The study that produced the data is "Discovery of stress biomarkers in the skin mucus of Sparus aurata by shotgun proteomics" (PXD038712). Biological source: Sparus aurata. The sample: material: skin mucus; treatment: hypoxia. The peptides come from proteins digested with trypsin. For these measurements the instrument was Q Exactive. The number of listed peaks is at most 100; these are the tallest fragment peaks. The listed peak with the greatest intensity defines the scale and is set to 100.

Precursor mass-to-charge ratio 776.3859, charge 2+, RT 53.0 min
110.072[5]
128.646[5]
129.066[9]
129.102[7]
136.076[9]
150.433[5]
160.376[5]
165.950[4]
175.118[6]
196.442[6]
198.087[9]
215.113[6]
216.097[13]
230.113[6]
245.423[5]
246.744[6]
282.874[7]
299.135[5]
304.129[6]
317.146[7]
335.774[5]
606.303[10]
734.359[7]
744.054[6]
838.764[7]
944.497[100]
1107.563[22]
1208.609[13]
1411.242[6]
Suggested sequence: GASQTYPIQC[Carbamidomethyl]SALR
Chance of being right: 0.99
Mods: carbamidomethylation on C10
Chemical formula: C65H106N20O22S
Monoisotopic mass: 1550.7511 Da
Share of listed intensity explained: 70%
Bond coverage: 8 of 13
Protein match: Eukaryotic translation initiation factor 5A (eif5a2, A0A671YVD4)
Position in protein: 14-27
Organism: Sparus aurata
Neutral mass: 1550.757 Da
Peptide ends: one end was not made by the enzyme
Residues whose order the peaks leave open: G1-A2, P7-I8, C10-L13
What each peak is: 129.066 is b2, 136.076 is imm Y, 175.118 is y1, 198.087 is b3-H2O, 216.097 is b3, 230.113 is int(QT), 299.135 is int(SQT-H2O), 317.146 is int(SQT), 606.303 is y5, 734.359 is y6, 944.497 is y8, 1107.563 is y9, 1208.609 is y10